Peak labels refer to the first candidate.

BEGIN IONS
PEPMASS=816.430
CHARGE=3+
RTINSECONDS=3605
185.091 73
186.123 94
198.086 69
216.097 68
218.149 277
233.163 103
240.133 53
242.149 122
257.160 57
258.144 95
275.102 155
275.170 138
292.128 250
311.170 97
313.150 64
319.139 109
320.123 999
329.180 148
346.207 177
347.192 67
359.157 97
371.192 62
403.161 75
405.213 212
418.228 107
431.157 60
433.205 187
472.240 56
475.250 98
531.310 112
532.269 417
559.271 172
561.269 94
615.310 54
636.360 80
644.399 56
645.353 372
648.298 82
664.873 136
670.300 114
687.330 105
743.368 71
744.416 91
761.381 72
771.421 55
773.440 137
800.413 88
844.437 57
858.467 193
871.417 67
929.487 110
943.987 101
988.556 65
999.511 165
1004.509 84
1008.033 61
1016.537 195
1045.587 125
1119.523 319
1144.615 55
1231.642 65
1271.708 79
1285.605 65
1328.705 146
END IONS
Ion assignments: {"218.149": "y2+ +AK", "347.192": "y3+ +E", "418.228": "y4+ +A", "531.310": "y5+ +L", "644.399": "y6+ +I", "773.440": "y7+ +E", "988.556": "y9+ +SK", "1271.708": "y12+ +PSV", "636.360": "y12++", "844.437": "y15++ +K(cm)DD", "319.139": "b3+ +NGF", "329.180": "y3-H2O+", "999.511": "y18-H2O++", "743.368": "b7-NH3+", "371.192": "int(PSVS)"}
Call: NGFIQSLK(cm)DDPSVSKEILAEAK (confidence 0.40)

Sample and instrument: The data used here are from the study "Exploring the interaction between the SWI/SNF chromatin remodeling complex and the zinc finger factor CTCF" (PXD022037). The sample is from Homo sapiens. Affinity purification mass spectrometry of CTCF immunoprecipitates from a Wilms tumour cell line overexpressing CTCF, to map co-associated SWI/SNF chromatin remodeling complex subunits. Lysates were treated with or without Benzonase to remove DNA/RNA-mediated associations, and an IgG immunoprecipitation served as negative control. Experimental condition: strain: WiT49; material: cell lysate immunoprecipitate; genotype: CTCF overexpression; treatment: anti-CTCF immunoprecipitation; lysate pretreatment: none. The proteins had been digested by trypsin. The measurements used Q Exactive HF as the mass spectrometer and HCD for fragmentation.